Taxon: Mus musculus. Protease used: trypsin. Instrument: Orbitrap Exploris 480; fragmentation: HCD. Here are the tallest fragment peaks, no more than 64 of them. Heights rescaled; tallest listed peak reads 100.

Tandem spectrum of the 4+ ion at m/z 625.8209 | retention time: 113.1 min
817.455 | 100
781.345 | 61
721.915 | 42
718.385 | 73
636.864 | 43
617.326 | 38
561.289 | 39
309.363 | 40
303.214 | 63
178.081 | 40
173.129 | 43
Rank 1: GHSLAGEEFMGLGLGNLVSGGVDKR
Probability: 0.60
Measured neutral mass: 2499.254 Da
Fragment matches: 303.214 -> y2 | 718.385 -> y7 | 781.345 -> b8 | 817.455 -> y8